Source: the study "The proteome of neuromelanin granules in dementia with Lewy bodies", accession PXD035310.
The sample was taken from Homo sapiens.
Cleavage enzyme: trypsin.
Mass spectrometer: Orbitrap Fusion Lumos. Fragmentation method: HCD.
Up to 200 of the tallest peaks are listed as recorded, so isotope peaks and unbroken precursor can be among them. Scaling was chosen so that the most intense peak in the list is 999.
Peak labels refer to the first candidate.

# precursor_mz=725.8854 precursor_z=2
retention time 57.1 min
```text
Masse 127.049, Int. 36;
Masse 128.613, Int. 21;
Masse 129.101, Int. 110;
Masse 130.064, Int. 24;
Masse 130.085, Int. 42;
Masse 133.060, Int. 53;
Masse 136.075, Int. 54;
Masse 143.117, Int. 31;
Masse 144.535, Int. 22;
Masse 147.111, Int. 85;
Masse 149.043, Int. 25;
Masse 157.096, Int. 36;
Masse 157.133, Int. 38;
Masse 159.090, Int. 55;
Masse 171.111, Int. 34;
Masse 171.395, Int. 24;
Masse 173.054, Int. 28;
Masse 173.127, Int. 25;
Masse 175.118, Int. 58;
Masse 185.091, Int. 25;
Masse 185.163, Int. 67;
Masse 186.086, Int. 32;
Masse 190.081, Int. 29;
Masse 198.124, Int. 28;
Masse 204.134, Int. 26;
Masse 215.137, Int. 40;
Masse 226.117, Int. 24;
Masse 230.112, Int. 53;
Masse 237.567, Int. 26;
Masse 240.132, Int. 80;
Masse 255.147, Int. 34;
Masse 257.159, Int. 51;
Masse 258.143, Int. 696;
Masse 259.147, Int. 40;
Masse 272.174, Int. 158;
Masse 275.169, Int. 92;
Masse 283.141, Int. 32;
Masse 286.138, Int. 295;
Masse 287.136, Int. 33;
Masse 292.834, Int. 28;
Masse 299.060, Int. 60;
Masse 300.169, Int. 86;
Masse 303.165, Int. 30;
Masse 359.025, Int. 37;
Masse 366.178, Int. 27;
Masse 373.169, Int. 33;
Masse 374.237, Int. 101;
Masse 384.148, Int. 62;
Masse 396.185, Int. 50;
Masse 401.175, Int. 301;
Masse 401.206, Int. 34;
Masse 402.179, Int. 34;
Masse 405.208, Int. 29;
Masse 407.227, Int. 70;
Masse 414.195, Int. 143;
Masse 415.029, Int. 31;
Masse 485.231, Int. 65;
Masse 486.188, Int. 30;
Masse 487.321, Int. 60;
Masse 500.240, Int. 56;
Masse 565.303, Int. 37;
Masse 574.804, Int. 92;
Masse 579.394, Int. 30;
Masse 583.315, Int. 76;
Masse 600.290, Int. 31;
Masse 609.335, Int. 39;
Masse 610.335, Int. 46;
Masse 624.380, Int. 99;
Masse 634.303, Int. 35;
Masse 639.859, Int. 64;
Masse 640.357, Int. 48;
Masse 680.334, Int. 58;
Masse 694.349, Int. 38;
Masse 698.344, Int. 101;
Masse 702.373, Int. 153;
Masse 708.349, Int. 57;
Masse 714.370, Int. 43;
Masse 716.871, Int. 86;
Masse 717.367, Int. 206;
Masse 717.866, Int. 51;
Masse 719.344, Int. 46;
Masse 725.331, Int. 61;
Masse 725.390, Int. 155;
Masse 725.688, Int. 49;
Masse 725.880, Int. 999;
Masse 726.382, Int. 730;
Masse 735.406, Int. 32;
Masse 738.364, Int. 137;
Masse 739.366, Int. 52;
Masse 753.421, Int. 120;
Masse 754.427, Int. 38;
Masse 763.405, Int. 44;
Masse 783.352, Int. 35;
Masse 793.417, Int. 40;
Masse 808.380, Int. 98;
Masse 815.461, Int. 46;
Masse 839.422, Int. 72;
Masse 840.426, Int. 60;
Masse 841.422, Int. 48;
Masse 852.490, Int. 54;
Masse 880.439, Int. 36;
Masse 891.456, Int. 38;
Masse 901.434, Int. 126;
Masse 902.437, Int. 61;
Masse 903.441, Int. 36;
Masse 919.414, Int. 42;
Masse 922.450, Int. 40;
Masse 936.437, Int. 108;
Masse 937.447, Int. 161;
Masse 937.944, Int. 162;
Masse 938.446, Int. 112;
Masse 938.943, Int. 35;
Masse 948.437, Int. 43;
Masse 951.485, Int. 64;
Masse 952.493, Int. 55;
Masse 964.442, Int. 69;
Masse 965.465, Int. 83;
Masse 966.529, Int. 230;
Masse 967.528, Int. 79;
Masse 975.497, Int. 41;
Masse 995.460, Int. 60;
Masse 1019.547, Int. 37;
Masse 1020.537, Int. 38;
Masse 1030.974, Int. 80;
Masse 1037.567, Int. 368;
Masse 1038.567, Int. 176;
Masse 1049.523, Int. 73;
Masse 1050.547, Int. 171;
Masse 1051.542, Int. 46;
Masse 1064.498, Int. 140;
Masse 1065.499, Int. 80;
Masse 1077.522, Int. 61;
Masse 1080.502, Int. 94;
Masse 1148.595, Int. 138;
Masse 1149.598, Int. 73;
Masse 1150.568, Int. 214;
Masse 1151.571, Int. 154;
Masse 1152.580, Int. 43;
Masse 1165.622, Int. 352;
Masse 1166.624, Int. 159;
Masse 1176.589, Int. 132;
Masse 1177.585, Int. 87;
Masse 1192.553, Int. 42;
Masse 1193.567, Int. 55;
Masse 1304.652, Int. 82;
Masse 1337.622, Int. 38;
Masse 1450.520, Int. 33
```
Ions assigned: 147.11 y1 +K; 275.17 y2 +Q; 374.24 y3 +V; 487.32 y4 +L; 624.38 y5 +H; 753.42 y6 +E; 852.49 y7 +V; 966.53 y8 +N; 1037.57 y9 +A; 1165.62 y10 +Q; 583.32 y10 2+; 639.86 y11 2+ +L; 173.05 b1 +[Carbamidomethyl]-D; 286.14 b2 +L; 414.20 b3 +Q; 485.23 b4 +A; 698.34 b6 +NV; 964.44 b8 +EH; 1077.52 b9 +L; 1176.59 b10 +V; 1304.65 b11 +Q; 129.10 y1-H2O; 130.09 y1-NH3; 257.16 y2-H2O; 735.41 y6-H2O; 1019.55 y9-H2O; 1020.54 y9-NH3; 1148.60 y10-NH3; 574.80 y10-NH3 2+; 396.19 b3-H2O; 680.33 b6-H2O; 258.14 a2; 716.87 parent-H2O 2+; 717.37 parent-NH3 2+; 725.88 parent 2+; 186.09 internal-AN; 366.18 internal-VEH; 259.15 a2 isotope; 640.36 y11 2+ isotope; 717.87 parent-NH3 2+ isotope; 726.38 parent 2+ isotope; 754.43 y6 isotope; 967.53 y8 isotope; 1038.57 y9 isotope; 1149.60 y10-NH3 isotope; 1166.62 y10 isotope; 1177.59 b10 isotope
Match: [Carbamidomethyl]-DLQANVEHLVQK
Est. probability: 70%
Lower-ranked matches: D[Carbamidomethyl]LQANVEHLVQK [20%]
The doubt is over which residue is modified.
Species: Homo sapiens
Precursor neutral mass: 1449.756 Da